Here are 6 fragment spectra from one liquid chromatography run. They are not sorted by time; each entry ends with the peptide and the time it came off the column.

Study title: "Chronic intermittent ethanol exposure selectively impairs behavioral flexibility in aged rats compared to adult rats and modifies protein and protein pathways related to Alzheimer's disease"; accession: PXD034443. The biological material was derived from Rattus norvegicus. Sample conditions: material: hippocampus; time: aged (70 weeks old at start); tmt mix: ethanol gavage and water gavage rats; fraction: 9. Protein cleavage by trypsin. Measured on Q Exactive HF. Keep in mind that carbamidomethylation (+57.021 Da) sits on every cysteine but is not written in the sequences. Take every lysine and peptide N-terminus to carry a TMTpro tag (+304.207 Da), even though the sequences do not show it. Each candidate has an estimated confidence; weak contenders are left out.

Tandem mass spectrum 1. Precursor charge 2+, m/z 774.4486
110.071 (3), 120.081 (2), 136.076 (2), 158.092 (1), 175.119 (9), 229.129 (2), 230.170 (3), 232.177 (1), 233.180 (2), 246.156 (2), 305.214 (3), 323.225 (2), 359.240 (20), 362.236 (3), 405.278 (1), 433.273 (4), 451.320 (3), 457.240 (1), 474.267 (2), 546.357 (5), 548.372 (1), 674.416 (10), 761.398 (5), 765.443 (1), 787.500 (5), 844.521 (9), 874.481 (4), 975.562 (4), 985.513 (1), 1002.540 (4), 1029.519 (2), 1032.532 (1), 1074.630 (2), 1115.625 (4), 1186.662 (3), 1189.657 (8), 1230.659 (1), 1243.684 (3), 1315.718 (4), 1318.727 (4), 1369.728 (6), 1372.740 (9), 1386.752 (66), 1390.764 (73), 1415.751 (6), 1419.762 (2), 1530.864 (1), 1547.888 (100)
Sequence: GALQLGMVDIAR, probability 0.99
Peak labels:
110.071 3 ?
120.081 2 ?
136.076 2 ?
158.092 1 y1-NH3
175.119 9 y1
229.129 2 y2-NH3
230.170 3 ?
232.177 1 ?
233.180 2 ?
246.156 2 y2
305.214 3 tag ion
323.225 2 ?
359.240 20 y3
362.236 3 b1
405.278 1 a2
433.273 4 b2
451.320 3 ?
457.240 1 y4-NH3
474.267 2 y4
546.357 5 b3
548.372 1 ?
674.416 10 b4
761.398 5 y7
765.443 1 parent-H2O²⁺
787.500 5 b5
844.521 9 b6
874.481 4 y8
975.562 4 b7
985.513 1 y9-NH3
1002.540 4 y9
1029.519 2 ?
1032.532 1 ?
1074.630 2 b8
1115.625 4 y10
1186.662 3 y11
1189.657 8 b9
1230.659 1 ?
1243.684 3 ?
1315.718 4 ?
1318.727 4 ?
1369.728 6 ?
1372.740 9 ?
1386.752 66 ?
1390.764 73 ?
1415.751 6 ?
1419.762 2 ?
1530.864 1 ?
1547.888 100 parent
RT (min): 78.3

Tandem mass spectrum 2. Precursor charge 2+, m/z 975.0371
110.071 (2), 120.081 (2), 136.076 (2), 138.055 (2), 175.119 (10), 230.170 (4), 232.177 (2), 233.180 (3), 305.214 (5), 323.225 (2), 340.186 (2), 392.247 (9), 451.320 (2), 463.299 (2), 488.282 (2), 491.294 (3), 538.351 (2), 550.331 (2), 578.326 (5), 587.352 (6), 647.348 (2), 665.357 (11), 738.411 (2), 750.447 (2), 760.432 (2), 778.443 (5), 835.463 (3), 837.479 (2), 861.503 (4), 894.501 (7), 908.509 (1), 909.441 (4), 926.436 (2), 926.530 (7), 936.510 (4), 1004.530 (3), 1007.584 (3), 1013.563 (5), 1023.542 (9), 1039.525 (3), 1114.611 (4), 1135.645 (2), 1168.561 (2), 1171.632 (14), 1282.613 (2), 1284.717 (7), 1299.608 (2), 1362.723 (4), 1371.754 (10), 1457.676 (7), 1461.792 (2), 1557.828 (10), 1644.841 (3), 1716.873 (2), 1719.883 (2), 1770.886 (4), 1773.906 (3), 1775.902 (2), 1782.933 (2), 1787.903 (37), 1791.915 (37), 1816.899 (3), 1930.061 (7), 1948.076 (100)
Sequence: SWSLGTSPLEVLAER, probability 0.99
Peak labels:
110.071 2 ?
120.081 2 ?
136.076 2 ?
138.055 2 ?
175.119 10 y1
230.170 4 ?
232.177 2 ?
233.180 3 ?
305.214 5 tag ion
323.225 2 ?
340.186 2 PLE internal
392.247 9 b1
451.320 2 ?
463.299 2 ?
488.282 2 y4
491.294 3 ?
538.351 2 ?
550.331 2 a2
578.326 5 b2
587.352 6 y5
647.348 2 b3-H2O
665.357 11 b3
738.411 2 ?
750.447 2 a4
760.432 2 b4-H2O
778.443 5 b4
835.463 3 b5
837.479 2 ?
861.503 4 ?
894.501 7 ?
908.509 1 ?
909.441 4 ?
926.436 2 ?
926.530 7 y8
936.510 4 b6
1004.530 3 ?
1007.584 3 ?
1013.563 5 y9
1023.542 9 b7
1039.525 3 ?
1114.611 4 y10
1135.645 2 ?
1168.561 2 ?
1171.632 14 y11
1282.613 2 ?
1284.717 7 y12
1299.608 2 ?
1362.723 4 b10
1371.754 10 y13
1457.676 7 ?
1461.792 2 b11
1557.828 10 y14
1644.841 3 ?
1716.873 2 ?
1719.883 2 ?
1770.886 4 ?
1773.906 3 ?
1775.902 2 ?
1782.933 2 ?
1787.903 37 ?
1791.915 37 ?
1816.899 3 ?
1930.061 7 ?
1948.076 100 ?
Apparently also in the isolation window: WSAMEIMEAYSVAR (2+), giving b5 = 909.441, y8 = 926.436, y9 = 1039.525, y10 = 1168.561, b8 = 1282.613, y11 = 1299.608, y13 = 1457.676
RT (min): 93.0

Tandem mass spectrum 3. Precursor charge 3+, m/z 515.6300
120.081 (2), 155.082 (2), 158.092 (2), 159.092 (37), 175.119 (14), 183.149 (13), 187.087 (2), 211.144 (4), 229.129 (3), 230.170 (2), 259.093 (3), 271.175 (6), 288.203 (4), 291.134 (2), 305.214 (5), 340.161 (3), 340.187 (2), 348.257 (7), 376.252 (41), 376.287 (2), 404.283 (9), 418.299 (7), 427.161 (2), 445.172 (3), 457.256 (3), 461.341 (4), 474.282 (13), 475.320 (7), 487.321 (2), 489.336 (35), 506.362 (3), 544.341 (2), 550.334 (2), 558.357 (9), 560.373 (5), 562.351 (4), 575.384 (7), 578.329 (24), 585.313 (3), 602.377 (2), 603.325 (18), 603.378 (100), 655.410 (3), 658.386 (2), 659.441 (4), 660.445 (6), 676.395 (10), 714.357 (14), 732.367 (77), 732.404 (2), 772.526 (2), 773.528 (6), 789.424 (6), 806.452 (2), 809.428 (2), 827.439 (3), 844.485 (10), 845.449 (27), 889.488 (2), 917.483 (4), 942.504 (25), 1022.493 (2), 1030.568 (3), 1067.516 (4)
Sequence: ALNPLEEWLR, probability 0.99
Peak labels:
120.081 2 ?
155.082 2 ?
158.092 2 y1-NH3
159.092 37 imm W
175.119 14 y1
183.149 13 PL-CO internal
187.087 2 ?
211.144 4 PL internal
229.129 3 y3-NH3²⁺
230.170 2 ?
259.093 3 EE internal
271.175 6 y2-NH3
288.203 4 y2
291.134 2 ?
305.214 5 tag ion
340.161 3 ?
340.187 2 PLE internal
348.257 7 a1
376.252 41 b1
376.287 2 ?
404.283 9 ?
418.299 7 ?
427.161 2 EEW-H2O internal
445.172 3 EEW internal
457.256 3 y3-NH3
461.341 4 a2
474.282 13 y3
475.320 7 ?
487.321 2 ?
489.336 35 b2
506.362 3 ?
544.341 2 ?
550.334 2 ?
558.357 9 ?
560.373 5 ?
562.351 4 ?
575.384 7 a3
578.329 24 ?
585.313 3 y9²⁺
602.377 2 ?
603.325 18 y4
603.378 100 b3
655.410 3 ?
658.386 2 ?
659.441 4 ?
660.445 6 ?
676.395 10 ?
714.357 14 y5-H2O
732.367 77 y5
732.404 2 ?
772.526 2 ?
773.528 6 ?
789.424 6 ?
806.452 2 ?
809.428 2 ?
827.439 3 y6-H2O
844.485 10 ?
845.449 27 y6
889.488 2 ?
917.483 4 ?
942.504 25 y7
1022.493 2 ?
1030.568 3 ?
1067.516 4 ?
RT (min): 92.4

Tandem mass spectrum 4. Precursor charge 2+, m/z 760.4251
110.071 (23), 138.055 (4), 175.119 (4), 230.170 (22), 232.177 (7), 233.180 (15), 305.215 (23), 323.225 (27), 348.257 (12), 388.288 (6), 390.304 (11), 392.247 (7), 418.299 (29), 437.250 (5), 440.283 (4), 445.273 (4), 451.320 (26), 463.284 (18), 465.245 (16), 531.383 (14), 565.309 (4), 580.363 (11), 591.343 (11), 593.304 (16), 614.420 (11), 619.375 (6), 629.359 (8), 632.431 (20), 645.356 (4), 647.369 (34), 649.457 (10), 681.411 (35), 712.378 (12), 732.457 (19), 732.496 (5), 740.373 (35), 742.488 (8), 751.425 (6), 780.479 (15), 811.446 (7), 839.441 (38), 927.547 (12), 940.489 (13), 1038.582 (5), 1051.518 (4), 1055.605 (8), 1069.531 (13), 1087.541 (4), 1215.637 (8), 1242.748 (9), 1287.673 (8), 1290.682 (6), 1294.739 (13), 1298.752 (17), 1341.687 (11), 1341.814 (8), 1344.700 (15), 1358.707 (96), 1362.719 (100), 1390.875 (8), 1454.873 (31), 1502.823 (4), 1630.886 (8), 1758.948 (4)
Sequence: CQFVTEK, probability 0.99
Peak labels:
110.071 23 ?
138.055 4 ?
175.119 4 ?
230.170 22 ?
232.177 7 ?
233.180 15 ?
305.215 23 tag ion
323.225 27 ?
348.257 12 ?
388.288 6 ?
390.304 11 ?
392.247 7 ?
418.299 29 ?
437.250 5 a1
440.283 4 ?
445.273 4 ?
451.320 26 y1
463.284 18 ?
465.245 16 b1
531.383 14 ?
565.309 4 a2
580.363 11 y2
591.343 11 ?
593.304 16 b2
614.420 11 ?
619.375 6 ?
629.359 8 ?
632.431 20 ?
645.356 4 ?
647.369 34 ?
649.457 10 ?
681.411 35 y3
712.378 12 a3
732.457 19 ?
732.496 5 ?
740.373 35 b3
742.488 8 ?
751.425 6 parent-H2O²⁺
780.479 15 y4
811.446 7 a4
839.441 38 b4
927.547 12 y5
940.489 13 b5
1038.582 5 y6-NH3
1051.518 4 b6-H2O
1055.605 8 y6
1069.531 13 b6
1087.541 4 ?
1215.637 8 ?
1242.748 9 ?
1287.673 8 ?
1290.682 6 ?
1294.739 13 ?
1298.752 17 ?
1341.687 11 ?
1341.814 8 ?
1344.700 15 ?
1358.707 96 ?
1362.719 100 ?
1390.875 8 ?
1454.873 31 ?
1502.823 4 ?
1630.886 8 ?
1758.948 4 ?
RT (min): 46.7

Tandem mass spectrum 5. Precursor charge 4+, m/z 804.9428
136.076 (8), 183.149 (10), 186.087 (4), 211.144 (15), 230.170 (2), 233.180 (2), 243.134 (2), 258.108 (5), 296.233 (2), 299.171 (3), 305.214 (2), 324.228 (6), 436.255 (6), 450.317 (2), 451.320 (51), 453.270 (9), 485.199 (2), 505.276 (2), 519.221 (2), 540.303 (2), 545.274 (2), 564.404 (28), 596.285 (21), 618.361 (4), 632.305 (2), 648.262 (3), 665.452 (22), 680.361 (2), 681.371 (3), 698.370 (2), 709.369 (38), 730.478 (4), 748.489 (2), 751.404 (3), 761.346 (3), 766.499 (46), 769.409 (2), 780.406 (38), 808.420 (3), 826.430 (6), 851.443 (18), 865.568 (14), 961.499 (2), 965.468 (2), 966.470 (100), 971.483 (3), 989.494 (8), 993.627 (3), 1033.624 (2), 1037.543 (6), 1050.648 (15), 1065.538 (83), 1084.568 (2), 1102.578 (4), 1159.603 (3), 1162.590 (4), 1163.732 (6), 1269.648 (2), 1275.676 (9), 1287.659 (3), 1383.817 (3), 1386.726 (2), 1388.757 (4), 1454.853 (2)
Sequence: MCLAADVPLIESGTAGYLGQVTTIK, probability 0.99
Peak labels:
136.076 8 imm Y
183.149 10 PL-CO internal
186.087 4 GQ internal
211.144 15 PL internal
230.170 2 ?
233.180 2 ?
243.134 2 IE internal
258.108 5 AAD internal
296.233 2 ?
299.171 3 LGQ internal
305.214 2 tag ion
324.228 6 PLI internal
436.255 6 b1
450.317 2 ?
451.320 51 y1
453.270 9 PLIE internal
485.199 2 ?
505.276 2 ?
519.221 2 ?
540.303 2 PLIES internal
545.274 2 ?
564.404 28 y2
596.285 21 b2
618.361 4 ?
632.305 2 ?
648.262 3 ?
665.452 22 y3
680.361 2 ?
681.371 3 a3
698.370 2 ?
709.369 38 b3
730.478 4 ?
748.489 2 y4-H2O
751.404 3 ?
761.346 3 ?
766.499 46 y4
769.409 2 ?
780.406 38 b4
808.420 3 ?
826.430 6 ?
851.443 18 b5
865.568 14 y5
961.499 2 ?
965.468 2 ?
966.470 100 b6
971.483 3 ?
989.494 8 ?
993.627 3 y6
1033.624 2 y7-NH3
1037.543 6 a7
1050.648 15 y7
1065.538 83 b7
1084.568 2 ?
1102.578 4 ?
1159.603 3 ?
1162.590 4 b8
1163.732 6 y8
1269.648 2 ?
1275.676 9 b9
1287.659 3 ?
1383.817 3 y10
1386.726 2 ?
1388.757 4 b10
1454.853 2 y11
RT (min): 100.0

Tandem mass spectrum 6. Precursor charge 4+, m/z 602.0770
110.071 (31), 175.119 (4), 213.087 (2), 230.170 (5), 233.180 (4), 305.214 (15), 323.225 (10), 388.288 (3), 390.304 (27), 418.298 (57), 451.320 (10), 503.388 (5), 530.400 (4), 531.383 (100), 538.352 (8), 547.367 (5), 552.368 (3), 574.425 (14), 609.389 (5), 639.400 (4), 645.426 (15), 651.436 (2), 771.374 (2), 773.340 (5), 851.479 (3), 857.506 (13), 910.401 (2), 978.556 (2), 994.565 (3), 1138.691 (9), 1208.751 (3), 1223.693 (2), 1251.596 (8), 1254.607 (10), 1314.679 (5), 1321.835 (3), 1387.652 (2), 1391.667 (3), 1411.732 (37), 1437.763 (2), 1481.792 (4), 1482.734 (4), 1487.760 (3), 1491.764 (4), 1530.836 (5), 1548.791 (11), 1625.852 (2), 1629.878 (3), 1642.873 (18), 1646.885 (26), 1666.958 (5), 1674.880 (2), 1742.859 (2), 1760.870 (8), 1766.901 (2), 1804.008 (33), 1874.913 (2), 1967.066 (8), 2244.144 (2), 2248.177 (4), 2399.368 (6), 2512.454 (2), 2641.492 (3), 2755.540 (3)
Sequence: ILNPDHPCFRPDSTK, probability 0.99
Peak labels:
110.071 31 imm H
175.119 4 ?
213.087 2 PD internal
230.170 5 ?
233.180 4 ?
305.214 15 tag ion
323.225 10 ?
388.288 3 ?
390.304 27 a1
418.298 57 b1
451.320 10 y1
503.388 5 a2
530.400 4 ?
531.383 100 b2
538.352 8 ?
547.367 5 ?
552.368 3 y2
574.425 14 ?
609.389 5 ?
639.400 4 y3
645.426 15 b3
651.436 2 ?
771.374 2 ?
773.340 5 PCFRPD internal
851.479 3 y5
857.506 13 b5
910.401 2 ?
978.556 2 ?
994.565 3 b6
1138.691 9 ?
1208.751 3 ?
1223.693 2 ?
1251.596 8 ?
1254.607 10 ?
1314.679 5 y8
1321.835 3 ?
1387.652 2 ?
1391.667 3 ?
1411.732 37 y9
1437.763 2 ?
1481.792 4 ?
1482.734 4 ?
1487.760 3 ?
1491.764 4 ?
1530.836 5 ?
1548.791 11 y10
1625.852 2 ?
1629.878 3 ?
1642.873 18 ?
1646.885 26 ?
1666.958 5 ?
1674.880 2 ?
1742.859 2 y12-H2O
1760.870 8 y12
1766.901 2 b12
1804.008 33 ?
1874.913 2 y13
1967.066 8 ?
2244.144 2 ?
2248.177 4 ?
2399.368 6 ?
2512.454 2 ?
2641.492 3 ?
2755.540 3 ?
RT (min): 48.4